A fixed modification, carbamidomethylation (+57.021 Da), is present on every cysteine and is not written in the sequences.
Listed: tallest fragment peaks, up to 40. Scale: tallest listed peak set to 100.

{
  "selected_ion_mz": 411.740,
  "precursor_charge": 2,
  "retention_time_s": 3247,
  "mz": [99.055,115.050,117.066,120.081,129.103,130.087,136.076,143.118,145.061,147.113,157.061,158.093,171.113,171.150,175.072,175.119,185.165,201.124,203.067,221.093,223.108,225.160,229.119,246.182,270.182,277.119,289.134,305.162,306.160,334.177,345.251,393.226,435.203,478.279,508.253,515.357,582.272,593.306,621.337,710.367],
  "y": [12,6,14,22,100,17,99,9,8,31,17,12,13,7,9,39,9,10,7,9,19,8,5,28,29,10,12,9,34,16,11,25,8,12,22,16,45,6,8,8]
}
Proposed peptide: GSYGIVVK
Posterior probability: 98%
Other contenders: none close
Modifications: none; Chemical formula: C38H63N9O11; Monoisotopic mass: 821.4647 Da; Cleavages seen: 5 of 7; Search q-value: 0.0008; Protein: Fusobacterium outer membrane protein family (HMPREF0397_1154, D5RD69); Order not shown by the fragments: G1-S2, G4-I5
Peak assignments:
- y1-H2O, 129.103
- Imm-Y, 136.076
- y1, 147.113
- internal GIV, 270.182
- y2, 246.182
- y1-NH3, 130.087
- y5, 515.357
- internal YGI, 334.177
- a2, 117.066
- y3, 345.251
- b2, 145.061

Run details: The sample comes from Fusobacterium nucleatum subsp. nucleatum ATCC 23726. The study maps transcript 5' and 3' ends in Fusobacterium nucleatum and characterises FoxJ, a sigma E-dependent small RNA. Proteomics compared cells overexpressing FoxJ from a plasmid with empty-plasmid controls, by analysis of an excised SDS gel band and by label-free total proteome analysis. Recorded for this sample: strain: ATCC 23726; material: cells; genome: NZ_CP028109.1. The protein sample was treated with trypsin for digestion. Setup: Orbitrap Fusion, HCD.